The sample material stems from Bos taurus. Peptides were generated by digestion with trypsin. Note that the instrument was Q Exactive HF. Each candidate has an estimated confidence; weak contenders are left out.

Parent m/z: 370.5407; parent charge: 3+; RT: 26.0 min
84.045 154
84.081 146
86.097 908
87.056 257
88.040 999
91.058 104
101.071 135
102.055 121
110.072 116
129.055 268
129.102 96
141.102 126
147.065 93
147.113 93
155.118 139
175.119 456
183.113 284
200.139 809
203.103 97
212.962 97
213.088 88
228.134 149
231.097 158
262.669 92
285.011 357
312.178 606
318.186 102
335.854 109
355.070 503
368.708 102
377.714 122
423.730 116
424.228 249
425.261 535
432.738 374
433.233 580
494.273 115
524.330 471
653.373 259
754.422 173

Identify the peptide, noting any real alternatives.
{"NLQTEVIHR": 0.99}

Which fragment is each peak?
84.045 [imm(E-H2O)] | 86.097 [imm(L/I)] | 87.056 [a1] | 101.071 [imm(Q)] | 102.055 [imm(E)] | 110.072 [imm(H)] | 175.119 [y1] | 200.139 [a2] | 203.103 [internal TE-CO] | 213.088 [internal TE-H2O] | 228.134 [b2] | 231.097 [internal TE] | 262.669 [y4++] | 312.178 [y2] | 318.186 [y5-H2O++] | 368.708 [y6-H2O++] | 377.714 [y6++] | 425.261 [y3] | 432.738 [y7-H2O++] | 433.233 [y7-NH3++] | 524.330 [y4] | 653.373 [y5] | 754.422 [y6]

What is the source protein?
Peroxisomal acyl-coenzyme A oxidase 1 (ACOX1, Q3SZP5), residues 501 to 509.

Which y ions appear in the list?
y1, y2, y3, y4, y5 and y6.

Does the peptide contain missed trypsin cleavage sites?
Missed cleavages: none.

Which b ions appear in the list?
b2.